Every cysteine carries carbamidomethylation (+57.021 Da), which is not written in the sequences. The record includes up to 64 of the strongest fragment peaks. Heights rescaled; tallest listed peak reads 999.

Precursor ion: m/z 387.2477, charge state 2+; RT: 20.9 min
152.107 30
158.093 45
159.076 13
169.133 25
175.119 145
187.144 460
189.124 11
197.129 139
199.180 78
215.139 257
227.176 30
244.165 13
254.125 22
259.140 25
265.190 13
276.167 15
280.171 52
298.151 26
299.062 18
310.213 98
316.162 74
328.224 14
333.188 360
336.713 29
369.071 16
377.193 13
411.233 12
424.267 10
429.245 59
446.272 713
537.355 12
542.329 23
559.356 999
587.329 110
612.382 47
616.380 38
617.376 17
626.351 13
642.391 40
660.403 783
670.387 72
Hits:
1. ITILGTR, 0.99
Mods: none
Molecular formula: C34H64N10O10
Mass error: +0.2 ppm
Matched intensity: 88%
Bonds covered: 6 of 6
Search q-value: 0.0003
Fragment annotation:
| m/z | ion |
|---|---|
| 158.093 | y1-NH3 |
| 159.076 | GT internal |
| 175.119 | y1 |
| 187.144 | a2 |
| 197.129 | b2-H2O |
| 199.180 | IL-CO internal |
| 215.139 | b2 |
| 227.176 | IL internal |
| 259.140 | y2-NH3 |
| 276.167 | y2 |
| 310.213 | b3-H2O |
| 316.162 | y3-NH3 |
| 328.224 | b3 |
| 333.188 | y3 |
| 429.245 | y4-NH3 |
| 446.272 | y4 |
| 542.329 | y5-NH3 |
| 559.356 | y5 |
| 642.391 | y6-H2O |
| 660.403 | y6 |

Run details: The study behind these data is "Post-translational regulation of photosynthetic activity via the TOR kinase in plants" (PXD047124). Species: Nicotiana benthamiana. Sample details: material: leaf; treatment: biotin labelling; time: 30 min; extract: streptavidin enrichment of biotinylated proteins. The proteins had been digested by trypsin. These are HCD spectra acquired on Q Exactive.